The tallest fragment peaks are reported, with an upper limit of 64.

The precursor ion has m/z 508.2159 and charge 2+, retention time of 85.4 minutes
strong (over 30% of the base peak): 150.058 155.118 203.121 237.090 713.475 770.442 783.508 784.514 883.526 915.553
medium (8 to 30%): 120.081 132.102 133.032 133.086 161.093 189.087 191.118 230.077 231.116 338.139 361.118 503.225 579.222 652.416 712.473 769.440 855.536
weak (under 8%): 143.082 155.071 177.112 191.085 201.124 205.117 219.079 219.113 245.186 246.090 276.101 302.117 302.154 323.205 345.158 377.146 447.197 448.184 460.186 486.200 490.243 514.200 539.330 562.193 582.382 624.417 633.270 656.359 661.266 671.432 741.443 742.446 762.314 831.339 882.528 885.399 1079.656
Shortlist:
1. AFDNMVTSM 99%
Modified residues: none
Molecular formula: C42H66N10O15S2
Theoretical neutral mass: 1014.4151 Da
Precursor mass error: +2.2 ppm
Intensity explained: 24%
Bond coverage: 6 of 8
Protein match: Trafficking protein particle complex subunit 2-like protein (TRAPPC2L, Q9UL33)
Residues: 127-135
Precursor neutral mass: 1014.417 Da
Residues whose order the peaks leave open: A1-F2, D3-N4
Peak annotations: Imm-F at 120.081, y1+ at 150.058, a2+ at 191.118, y2-H2O+ at 219.079, b2+ at 219.113, y2+ at 237.090, y3+ at 338.139, int NMV at 345.158, int DNM at 361.118, int FDN at 377.146, b4+ at 448.184, int DNMV at 460.186, b5-NH3+ at 562.193, b5+ at 579.222, b6-NH3+ at 661.266, b7-NH3+ at 762.314
Further peaks fit a co-eluting peptide: VMAPRTLLL, 2+, precursor 507.31. Ions: y1+ at 132.102, b2+ at 231.116, y2+ at 245.186, b3+ at 302.154, b6+ at 656.359, y6+ at 712.473, b7+ at 769.440, y7+ at 783.508, b8+ at 882.528

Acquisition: Derived from Homo sapiens. No protease step here; the peptides were measured undigested. The mass spectrometer used for acquisition was Orbitrap Ascend.